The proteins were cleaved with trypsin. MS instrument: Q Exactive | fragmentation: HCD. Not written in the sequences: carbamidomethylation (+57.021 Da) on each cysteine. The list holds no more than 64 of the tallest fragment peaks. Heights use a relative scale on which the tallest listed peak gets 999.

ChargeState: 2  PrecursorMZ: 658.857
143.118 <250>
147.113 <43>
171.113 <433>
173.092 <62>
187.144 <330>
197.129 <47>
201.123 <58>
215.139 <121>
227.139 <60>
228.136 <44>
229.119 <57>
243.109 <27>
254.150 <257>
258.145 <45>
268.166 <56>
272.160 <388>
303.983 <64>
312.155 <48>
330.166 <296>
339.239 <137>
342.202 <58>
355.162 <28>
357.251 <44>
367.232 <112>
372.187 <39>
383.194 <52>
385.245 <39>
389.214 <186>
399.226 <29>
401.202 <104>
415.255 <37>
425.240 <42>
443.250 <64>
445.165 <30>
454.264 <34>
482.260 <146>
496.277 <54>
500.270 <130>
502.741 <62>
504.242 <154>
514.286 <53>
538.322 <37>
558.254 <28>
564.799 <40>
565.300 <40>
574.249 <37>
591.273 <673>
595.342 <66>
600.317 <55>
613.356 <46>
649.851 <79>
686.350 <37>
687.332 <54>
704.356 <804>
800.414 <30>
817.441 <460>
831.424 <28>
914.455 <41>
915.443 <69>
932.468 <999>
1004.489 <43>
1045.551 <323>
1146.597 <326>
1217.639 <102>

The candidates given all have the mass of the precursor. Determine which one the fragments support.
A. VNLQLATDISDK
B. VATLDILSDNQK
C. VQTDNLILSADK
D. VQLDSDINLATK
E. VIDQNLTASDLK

Answer: B, VATLDILSDNQK.

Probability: 0.99
Ion assignments:
932.468: y8
704.356: y6
591.273: y5
817.441: y7
171.113: b2
272.160: b3
187.144: int TL-28
1146.597: y10
1045.551: y9
330.166: int TLD
254.150: b3-18
143.118: a2
389.214: y3
504.242: y4
482.260: b5-18
500.270: b5
215.139: int TL
367.232: b4-18
401.202: int ATLD
1217.639: y11
649.851: prec-18(2+)
915.443: y8-17
595.342: b6-18
443.250: int TLDI
173.092: int AT
201.123: int LS
342.202: int LDI
229.119: int LD
600.317: y11-18(2+)
687.332: y6-17
312.155: int TLD-18
197.129: int TL-18
613.356: b6
258.145: y2-17
357.251: a4
147.113: y1
914.455: y8-18
564.799: y10-18(2+)
565.300: y10-18(2+) M+1
385.245: b4
372.187: y3-17
574.249: y5-17
686.350: y6-18
445.165: int SDNQ
800.414: y7-17
243.109: int NQ